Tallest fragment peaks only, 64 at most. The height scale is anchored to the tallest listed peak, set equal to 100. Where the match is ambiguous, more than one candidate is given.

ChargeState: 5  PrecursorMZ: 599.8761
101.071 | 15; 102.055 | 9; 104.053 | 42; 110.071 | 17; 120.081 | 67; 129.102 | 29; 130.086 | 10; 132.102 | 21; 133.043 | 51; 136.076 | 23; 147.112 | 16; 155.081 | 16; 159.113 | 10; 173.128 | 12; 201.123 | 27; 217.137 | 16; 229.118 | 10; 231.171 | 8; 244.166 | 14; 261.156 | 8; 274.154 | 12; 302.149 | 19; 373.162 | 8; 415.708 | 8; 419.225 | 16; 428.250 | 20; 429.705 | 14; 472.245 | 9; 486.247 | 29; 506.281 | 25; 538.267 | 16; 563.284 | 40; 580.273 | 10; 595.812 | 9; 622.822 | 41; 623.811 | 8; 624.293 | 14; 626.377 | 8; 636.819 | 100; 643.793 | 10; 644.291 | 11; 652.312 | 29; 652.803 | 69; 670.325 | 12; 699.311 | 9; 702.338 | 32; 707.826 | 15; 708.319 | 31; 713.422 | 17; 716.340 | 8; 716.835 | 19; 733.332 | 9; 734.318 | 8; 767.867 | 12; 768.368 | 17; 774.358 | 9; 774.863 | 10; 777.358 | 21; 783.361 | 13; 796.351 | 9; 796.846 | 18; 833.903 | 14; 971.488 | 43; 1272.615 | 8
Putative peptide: GSC(cam)FHRIIPGFMC(cam)QGGDFTRHN(deam)GTGGK 65%; else GSC(cam)FHRIIPGFMC(cam)QGGDFTR(cit)HNGTGGK 25%
Protein's organism: Homo sapiens
Annotated peaks under the best match:
- Q immonium, 101.071
- M immonium, 104.053
- H immonium, 110.071
- F immonium, 120.081
- y_1-H2O, 129.102
- y_1-NH3, 130.086
- C(cam) immonium, 133.043
- y_1, 147.112
- internal PG, 155.081
- y_3, 261.156
- internal PGF, 302.149
- b_6^2, 373.162
- y_5, 419.225
- b_7^2, 429.705
- b_8^2, 486.247
- y_10^2, 538.267
- b_10^2, 563.284
- y_12^2, 624.293
- b_11^2, 636.819
- y_13-H2O^2, 643.793
- y_13-NH3^2, 644.291
- y_13^2, 652.803
- b_12^2, 702.338
- y_14-H2O^2, 707.826
- y_14-NH3^2, 708.319
- y_14^2, 716.835
- y_15^2, 796.846
- b_8, 971.488

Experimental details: Organism: Homo sapiens. Sample conditions: material: brain; extract: sarkosyl-insoluble fraction; method: label-free LC-MS/MS, Q Exactive Plus. Protease used: trypsin. Fragmentation was carried out by HCD.